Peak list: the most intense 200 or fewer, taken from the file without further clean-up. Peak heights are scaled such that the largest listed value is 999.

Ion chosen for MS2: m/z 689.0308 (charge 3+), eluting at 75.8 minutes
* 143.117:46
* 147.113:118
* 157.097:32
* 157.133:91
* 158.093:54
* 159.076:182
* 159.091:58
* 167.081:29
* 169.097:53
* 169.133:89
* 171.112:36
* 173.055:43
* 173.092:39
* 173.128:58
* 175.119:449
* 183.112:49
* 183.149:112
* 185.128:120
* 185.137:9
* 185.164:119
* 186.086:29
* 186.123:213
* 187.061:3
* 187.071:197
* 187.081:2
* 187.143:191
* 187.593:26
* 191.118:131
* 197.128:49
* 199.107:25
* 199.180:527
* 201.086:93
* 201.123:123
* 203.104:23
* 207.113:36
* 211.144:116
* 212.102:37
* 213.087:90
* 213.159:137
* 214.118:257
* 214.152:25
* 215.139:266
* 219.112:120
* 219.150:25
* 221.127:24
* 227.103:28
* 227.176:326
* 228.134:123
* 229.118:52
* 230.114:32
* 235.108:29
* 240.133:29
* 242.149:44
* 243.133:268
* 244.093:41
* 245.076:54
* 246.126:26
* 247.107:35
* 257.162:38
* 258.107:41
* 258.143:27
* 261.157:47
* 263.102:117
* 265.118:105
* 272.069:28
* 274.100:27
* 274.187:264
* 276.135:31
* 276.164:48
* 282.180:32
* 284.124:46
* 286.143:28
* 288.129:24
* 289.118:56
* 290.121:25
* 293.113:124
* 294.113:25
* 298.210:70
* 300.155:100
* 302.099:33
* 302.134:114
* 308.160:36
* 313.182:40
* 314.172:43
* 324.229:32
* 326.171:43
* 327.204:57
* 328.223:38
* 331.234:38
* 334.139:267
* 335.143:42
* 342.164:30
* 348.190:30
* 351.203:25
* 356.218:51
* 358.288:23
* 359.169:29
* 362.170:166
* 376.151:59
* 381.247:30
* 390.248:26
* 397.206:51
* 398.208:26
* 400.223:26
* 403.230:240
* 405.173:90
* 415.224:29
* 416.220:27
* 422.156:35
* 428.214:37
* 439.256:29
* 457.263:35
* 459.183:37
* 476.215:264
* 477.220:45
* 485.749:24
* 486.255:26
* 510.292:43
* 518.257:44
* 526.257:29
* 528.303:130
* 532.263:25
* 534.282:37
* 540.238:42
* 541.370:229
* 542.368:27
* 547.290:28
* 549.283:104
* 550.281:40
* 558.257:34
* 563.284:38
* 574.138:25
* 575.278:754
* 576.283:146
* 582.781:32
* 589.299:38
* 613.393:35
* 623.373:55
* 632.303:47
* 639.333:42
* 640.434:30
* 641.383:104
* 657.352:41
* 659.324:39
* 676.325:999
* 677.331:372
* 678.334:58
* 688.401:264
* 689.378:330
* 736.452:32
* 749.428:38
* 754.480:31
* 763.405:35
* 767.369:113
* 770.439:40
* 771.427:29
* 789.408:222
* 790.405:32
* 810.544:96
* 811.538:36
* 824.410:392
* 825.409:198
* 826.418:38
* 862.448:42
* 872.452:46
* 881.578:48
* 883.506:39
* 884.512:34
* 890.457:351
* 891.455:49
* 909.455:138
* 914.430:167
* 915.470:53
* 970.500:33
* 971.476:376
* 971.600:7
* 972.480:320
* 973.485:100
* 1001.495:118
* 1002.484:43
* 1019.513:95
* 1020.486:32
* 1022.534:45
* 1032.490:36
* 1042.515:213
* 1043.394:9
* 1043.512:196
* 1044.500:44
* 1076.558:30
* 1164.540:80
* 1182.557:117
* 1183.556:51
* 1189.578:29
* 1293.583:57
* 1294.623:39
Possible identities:
  LLAETLLEYETLTGDEVR - 0.99
Mods: none; Precursor mass error: +3.8 ppm; Explained intensity: 35%; Neutral mass: 2064.071 Da
Fragment ions:
- 158.093: y1-NH3
- 175.119: y1
- 199.180: a2
- 227.176: b2
- 257.162: y2-NH3
- 274.187: y2
- 284.124: internal AET-H2O
- 298.210: b3
- 302.099: internal GDE
- 302.134: internal AET
- 314.172: internal LAE
- 328.223: internal TLL
- 356.218: internal LLE
- 403.230: y3
- 422.156: internal EYE
- 457.263: internal ETLL
- 510.292: b5-H2O
- 518.257: y4
- 528.303: b5
- 575.278: y5
- 576.283: y5 iso1
- 582.781: y10-H2O^2+
- 613.393: a6
- 623.373: b6-H2O
- 641.383: b6
- 676.325: y6
- 677.331: y6 iso1
- 678.334: y6 iso2
- 789.408: y7
- 790.405: y7 iso1
- 872.452: y8-H2O
- 883.506: b8
- 884.512: b8 iso1
- 890.457: y8
- 891.455: y8 iso1
- 1001.495: y9-H2O
- 1182.557: y10
- 1183.556: y10 iso1
- 1293.583: y11-H2O

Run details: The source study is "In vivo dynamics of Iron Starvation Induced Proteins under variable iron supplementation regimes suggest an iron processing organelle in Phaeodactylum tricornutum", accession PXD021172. The sample was obtained from Phaeodactylum tricornutum. Digestion of the proteins employed trypsin. MS used: Q Exactive Plus.